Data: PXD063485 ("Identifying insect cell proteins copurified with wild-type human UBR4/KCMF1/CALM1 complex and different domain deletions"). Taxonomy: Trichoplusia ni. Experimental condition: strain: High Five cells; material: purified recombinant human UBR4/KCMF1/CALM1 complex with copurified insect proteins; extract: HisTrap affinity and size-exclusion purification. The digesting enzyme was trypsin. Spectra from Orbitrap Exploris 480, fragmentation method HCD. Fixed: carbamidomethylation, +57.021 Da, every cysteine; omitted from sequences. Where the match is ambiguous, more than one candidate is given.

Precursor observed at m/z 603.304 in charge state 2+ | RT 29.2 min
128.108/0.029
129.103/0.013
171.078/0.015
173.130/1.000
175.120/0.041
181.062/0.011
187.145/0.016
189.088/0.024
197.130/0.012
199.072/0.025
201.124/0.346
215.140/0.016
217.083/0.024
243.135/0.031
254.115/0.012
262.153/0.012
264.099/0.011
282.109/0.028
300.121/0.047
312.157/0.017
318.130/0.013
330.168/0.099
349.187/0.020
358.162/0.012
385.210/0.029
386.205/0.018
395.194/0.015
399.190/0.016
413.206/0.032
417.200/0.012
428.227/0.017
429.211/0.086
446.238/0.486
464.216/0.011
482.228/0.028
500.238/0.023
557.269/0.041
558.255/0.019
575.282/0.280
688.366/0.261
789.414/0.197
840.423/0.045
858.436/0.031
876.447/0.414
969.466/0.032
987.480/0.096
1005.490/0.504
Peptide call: SIESTIEPSSR
Certainty: 0.99
Modified residues: none
Matched intensity: 93%
Cleavages seen: 9 of 10
Protein's organism: Trichoplusia ni
Precursor neutral mass: 1204.593 Da
Residues whose order the peaks leave open: S1-I2
Peaks accounted for:
128.108/0.029 [?]
129.103/0.013 [?]
171.078/0.015 [int ST-H2O]
173.130/1.000 [a2+]
175.120/0.041 [y1+]
181.062/0.011 [?]
187.145/0.016 [int TI-CO]
189.088/0.024 [int ST]
197.130/0.012 [int TI-H2O]
199.072/0.025 [int ES-H2O]
201.124/0.346 [b2+]
215.140/0.016 [int TI]
217.083/0.024 [int ES]
243.135/0.031 [int IE]
254.115/0.012 [?]
262.153/0.012 [y2+]
264.099/0.011 [?]
282.109/0.028 [?]
300.121/0.047 [int EST-H2O]
312.157/0.017 [b3-H2O+]
318.130/0.013 [int EST]
330.168/0.099 [b3+]
349.187/0.020 [y3+]
358.162/0.012 [?]
385.210/0.029 [?]
386.205/0.018 [y7-H2O++]
395.194/0.015 [?]
399.190/0.016 [b4-H2O+]
413.206/0.032 [?]
417.200/0.012 [b4+]
428.227/0.017 [y4-H2O+]
429.211/0.086 [y4-NH3+]
446.238/0.486 [y4+]
464.216/0.011 [?]
482.228/0.028 [?]
500.238/0.023 [b5-H2O+]
557.269/0.041 [y5-H2O+]
558.255/0.019 [y5-NH3+]
575.282/0.280 [y5+]
688.366/0.261 [y6+]
789.414/0.197 [y7+]
840.423/0.045 [?]
858.436/0.031 [y8-H2O+]
876.447/0.414 [y8+]
969.466/0.032 [?]
987.480/0.096 [y9-H2O+]
1005.490/0.504 [y9+]